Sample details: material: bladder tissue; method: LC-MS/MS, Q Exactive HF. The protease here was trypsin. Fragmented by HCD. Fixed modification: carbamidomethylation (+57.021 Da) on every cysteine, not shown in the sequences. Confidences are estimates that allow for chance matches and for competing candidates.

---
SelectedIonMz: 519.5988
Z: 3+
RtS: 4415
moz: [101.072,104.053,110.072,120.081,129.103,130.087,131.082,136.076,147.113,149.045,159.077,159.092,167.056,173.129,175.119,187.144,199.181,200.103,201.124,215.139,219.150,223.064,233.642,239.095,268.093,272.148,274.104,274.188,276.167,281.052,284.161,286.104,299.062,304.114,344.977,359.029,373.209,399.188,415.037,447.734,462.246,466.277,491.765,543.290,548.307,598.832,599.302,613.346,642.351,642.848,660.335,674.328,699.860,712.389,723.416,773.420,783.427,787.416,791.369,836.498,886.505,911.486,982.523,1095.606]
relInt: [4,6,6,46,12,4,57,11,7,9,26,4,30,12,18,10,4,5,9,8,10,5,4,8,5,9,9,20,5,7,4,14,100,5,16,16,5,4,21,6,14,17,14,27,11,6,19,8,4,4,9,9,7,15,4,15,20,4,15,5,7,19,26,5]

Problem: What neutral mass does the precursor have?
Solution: 1555.775 Da. Working: subtract the proton mass 1.00728 from the m/z, then multiply by 3.

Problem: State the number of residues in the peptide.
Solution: It has 14 residues.

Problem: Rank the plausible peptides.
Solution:
1. SAN(+0.98)STLAQALHWTR: 0.99

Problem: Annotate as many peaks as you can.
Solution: immonium Q at 101.07, immonium H at 110.07, a_2 at 131.08, b_2 at 159.08, immonium W at 159.09, y_1 at 175.12, b_3 at 274.10, y_2 at 276.17, internal N(+0.98)ST-H2O at 286.10, internal N(+0.98)ST at 304.11, internal STLA at 373.21, y_7-NH3++ at 447.73, y_3 at 462.25, y_8++ at 491.77, y_9++ at 548.31, y_10++ at 598.83, y_4 at 599.30, y_11++ at 642.35, y_11++ iso1 at 642.85, y_12++ at 699.86, y_5 at 712.39, y_6 at 783.43, y_7 at 911.49, y_8 at 982.52, y_9 at 1095.61

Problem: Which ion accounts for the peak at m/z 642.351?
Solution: The peak at m/z 642.351 is y_11++: the last 11 residues (STLAQALHWTR), charge 2+.